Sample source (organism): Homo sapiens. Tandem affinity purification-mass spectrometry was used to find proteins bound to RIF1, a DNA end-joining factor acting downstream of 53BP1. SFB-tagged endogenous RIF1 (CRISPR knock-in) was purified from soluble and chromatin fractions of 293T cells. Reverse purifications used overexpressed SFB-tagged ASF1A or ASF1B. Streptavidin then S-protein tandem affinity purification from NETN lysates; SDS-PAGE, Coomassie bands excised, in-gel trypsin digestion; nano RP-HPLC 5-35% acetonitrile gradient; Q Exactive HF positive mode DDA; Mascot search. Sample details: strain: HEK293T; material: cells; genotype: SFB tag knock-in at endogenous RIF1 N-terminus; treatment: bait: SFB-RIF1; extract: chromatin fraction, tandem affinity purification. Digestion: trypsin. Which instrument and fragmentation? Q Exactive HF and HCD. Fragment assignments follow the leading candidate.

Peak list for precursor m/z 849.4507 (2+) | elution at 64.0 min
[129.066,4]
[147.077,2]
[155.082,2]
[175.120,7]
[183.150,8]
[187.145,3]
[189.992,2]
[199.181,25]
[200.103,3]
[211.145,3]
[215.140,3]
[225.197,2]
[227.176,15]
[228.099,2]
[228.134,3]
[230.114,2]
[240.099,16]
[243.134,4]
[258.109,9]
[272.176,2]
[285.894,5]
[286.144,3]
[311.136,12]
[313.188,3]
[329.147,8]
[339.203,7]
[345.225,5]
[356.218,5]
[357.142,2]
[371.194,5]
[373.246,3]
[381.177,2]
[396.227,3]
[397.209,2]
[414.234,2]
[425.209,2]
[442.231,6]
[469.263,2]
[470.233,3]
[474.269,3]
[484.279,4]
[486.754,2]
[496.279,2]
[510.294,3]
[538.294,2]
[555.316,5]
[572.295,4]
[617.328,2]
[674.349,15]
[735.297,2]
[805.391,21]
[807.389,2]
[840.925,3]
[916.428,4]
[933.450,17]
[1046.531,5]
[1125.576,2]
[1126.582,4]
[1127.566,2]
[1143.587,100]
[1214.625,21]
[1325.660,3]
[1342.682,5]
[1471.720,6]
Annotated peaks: 175.120 -> y(1) +R; 345.225 -> y(3) +AV; 474.269 -> y(4) +E; 617.328 -> y(5) +E[Methyl]; 674.349 -> y(6) +G; 805.391 -> y(7) +M; 933.450 -> y(8) +Q; 1046.531 -> y(9) +I; 1143.587 -> y(10) +P; 572.295 -> y(10)^2; 1214.625 -> y(11) +A; 1342.682 -> y(12) +Q; 1471.720 -> y(13) +E; 227.176 -> b(2) +LI; 356.218 -> b(3) +E; 484.279 -> b(4) +Q; 555.316 -> b(5) +A; 916.428 -> y(8)-17; 1125.576 -> y(10)-18; 1325.660 -> y(12)-17; 538.294 -> b(5)-17; 199.181 -> a(2); 183.150 -> int. PI-28; 200.103 -> int. QA; 211.145 -> int. PI; 215.140 -> int. IE-28; 230.114 -> int. EQ-28; 240.099 -> int. EQ-18; 243.134 -> int. IE; 258.109 -> int. EQ; 311.136 -> int. EQA-18; 329.147 -> int. EQA; 339.203 -> int. PIQ; 371.194 -> int. IEQ; 442.231 -> int. IEQA
Top hit: LIEQAPIQMGE[Methyl]EAVR
Est. probability: 0.85
Lower-ranked matches: another sequence or form, 0.15
Monoisotopic mass: 1696.8818 Da | Mass error: +3.0 ppm | Bonds covered: 12 of 14 | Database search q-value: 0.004 | Precursor neutral mass: 1696.887 Da | Order not shown by the fragments: A13-V14